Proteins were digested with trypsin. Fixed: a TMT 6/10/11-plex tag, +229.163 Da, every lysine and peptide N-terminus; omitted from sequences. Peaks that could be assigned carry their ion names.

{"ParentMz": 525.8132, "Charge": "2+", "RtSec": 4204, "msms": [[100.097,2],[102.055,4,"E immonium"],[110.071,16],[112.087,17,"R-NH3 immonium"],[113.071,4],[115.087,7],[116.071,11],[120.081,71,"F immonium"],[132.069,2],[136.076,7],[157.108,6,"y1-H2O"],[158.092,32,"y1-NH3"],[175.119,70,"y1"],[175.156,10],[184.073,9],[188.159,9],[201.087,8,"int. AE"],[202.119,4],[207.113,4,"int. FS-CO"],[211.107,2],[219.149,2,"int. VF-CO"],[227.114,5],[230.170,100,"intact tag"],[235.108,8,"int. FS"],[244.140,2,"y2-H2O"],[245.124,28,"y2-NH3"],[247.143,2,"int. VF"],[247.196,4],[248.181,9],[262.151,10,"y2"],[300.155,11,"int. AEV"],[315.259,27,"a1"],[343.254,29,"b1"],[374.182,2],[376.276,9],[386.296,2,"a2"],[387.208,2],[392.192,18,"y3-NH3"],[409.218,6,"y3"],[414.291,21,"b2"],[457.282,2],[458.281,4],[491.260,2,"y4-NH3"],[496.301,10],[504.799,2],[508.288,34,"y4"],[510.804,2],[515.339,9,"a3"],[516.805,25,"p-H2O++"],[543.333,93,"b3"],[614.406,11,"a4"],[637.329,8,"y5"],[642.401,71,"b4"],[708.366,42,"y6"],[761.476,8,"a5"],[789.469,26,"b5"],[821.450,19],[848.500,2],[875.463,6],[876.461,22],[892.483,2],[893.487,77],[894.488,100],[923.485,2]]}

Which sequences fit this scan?
1. IAEVFSR, probability 0.99

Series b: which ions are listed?
b1, b2, b3, b4 and b5.

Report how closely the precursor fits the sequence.
m/z (calc) = 525.8109; error = +4.4 ppm.

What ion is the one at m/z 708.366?
Assignment for m/z 708.366: y6, i.e. the last 6 residues (AEVFSR), charge 1+.